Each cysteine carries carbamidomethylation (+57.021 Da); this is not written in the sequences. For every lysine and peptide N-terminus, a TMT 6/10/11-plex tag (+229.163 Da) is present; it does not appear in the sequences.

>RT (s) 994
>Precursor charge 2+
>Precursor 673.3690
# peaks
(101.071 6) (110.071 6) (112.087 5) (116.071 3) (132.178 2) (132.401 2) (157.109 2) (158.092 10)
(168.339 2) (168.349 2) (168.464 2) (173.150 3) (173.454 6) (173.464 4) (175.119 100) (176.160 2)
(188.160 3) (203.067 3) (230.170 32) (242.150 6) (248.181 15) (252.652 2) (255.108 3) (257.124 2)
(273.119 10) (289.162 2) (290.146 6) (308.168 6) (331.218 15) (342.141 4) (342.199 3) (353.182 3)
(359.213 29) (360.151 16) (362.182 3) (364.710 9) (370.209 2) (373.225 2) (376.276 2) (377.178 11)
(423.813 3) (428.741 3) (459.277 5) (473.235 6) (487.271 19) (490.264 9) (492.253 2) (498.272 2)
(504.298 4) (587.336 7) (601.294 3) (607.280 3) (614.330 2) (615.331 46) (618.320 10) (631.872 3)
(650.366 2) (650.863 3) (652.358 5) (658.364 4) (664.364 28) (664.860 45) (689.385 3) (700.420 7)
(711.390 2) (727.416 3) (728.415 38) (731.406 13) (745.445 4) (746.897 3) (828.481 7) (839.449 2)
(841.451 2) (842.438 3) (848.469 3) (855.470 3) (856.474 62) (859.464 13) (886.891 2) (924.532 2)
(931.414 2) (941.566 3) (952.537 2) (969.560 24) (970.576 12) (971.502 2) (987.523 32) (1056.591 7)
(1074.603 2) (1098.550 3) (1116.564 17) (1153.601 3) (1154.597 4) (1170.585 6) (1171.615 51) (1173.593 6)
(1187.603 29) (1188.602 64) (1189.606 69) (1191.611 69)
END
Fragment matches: 175.119 [y1] | 290.146 [y2] | 377.178 [y3] | 490.264 [y4] | 618.320 [y5] | 731.406 [y6] | 859.464 [y7] | 987.523 [y8] | 359.213 [b1] | 487.271 [b2] | 615.331 [b3] | 728.415 [b4] | 856.474 [b5] | 969.560 [b6] | 1056.591 [b7] | 1171.615 [b8] | 157.109 [y1-H2O] | 158.092 [y1-NH3] | 273.119 [y2-NH3] | 360.151 [y3-NH3] | 473.235 [y4-NH3] | 601.294 [y5-NH3] | 841.451 [y7-H2O] | 842.438 [y7-NH3] | 711.390 [b4-NH3] | 839.449 [b5-NH3] | 952.537 [b6-NH3] | 1153.601 [b8-H2O] | 1154.597 [b8-NH3] | 331.218 [a1] | 459.277 [a2] | 587.336 [a3] | 700.420 [a4] | 828.481 [a5] | 941.566 [a6] | 664.364 [prec-H2O²⁺] | 664.860 [prec-NH3²⁺] | 203.067 [internal SD] | 242.150 [internal QL] | 257.124 [internal QQ] | 370.209 [internal QQL] | 101.071 [imm. Q] | 112.087 [imm. R-NH3] | 230.170 [tag ion]
Candidates, best first:
1. EQQLQISDR | high
PTMs: only the fixed ones
Monoisotopic mass: 1344.7200 Da
Backbone bonds with an ion: 8 of 8
Source protein: Tektin-like protein 1 (TEKTL1, Q8IYK2)
Residues the ladder does not order: none

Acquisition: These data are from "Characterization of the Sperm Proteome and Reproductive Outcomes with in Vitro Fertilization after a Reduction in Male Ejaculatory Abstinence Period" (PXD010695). In terms of species, the sample is from Homo sapiens. Recorded for this sample: material: sperm from semen; clinical group: normal. The proteins had been digested by trypsin. Data were collected with HCD fragmentation on Orbitrap Fusion.